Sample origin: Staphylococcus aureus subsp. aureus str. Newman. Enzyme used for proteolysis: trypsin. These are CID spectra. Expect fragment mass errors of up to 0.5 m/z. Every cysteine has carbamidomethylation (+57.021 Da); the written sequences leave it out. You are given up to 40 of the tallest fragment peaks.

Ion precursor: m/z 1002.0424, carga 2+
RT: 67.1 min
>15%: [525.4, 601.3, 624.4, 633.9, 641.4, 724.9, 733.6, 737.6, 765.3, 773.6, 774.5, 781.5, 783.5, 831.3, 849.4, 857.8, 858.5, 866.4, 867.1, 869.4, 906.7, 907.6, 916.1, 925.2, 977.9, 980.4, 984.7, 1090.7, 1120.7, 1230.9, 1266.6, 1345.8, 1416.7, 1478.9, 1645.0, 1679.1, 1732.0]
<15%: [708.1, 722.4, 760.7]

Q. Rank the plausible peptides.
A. TAVSNNADNK(+8)NELVSLAVK(+8) [0.99]

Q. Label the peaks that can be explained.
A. 525.4: y5, 624.4: y6, 737.6: y7, 980.4: y9, 1230.9: y11, 1345.8: y12, 1416.7: y13, 1645.0: y15, 1732.0: y16, 916.1: y17++, 773.6: b8, 1266.6: b12, 633.9: b12++, 1478.9: b14, 783.5: b15++, 1679.1: b16, 925.2: b18++, 641.4: b7-NH3, 869.4: b9-H2O, 1120.7: b11-NH3, 866.4: y8 or y16++

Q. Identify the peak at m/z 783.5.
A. m/z 783.5 represents b15++, namely the first 15 residues (TAVSNNADNKNELVS), charge 2+.

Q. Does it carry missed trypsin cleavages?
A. None present.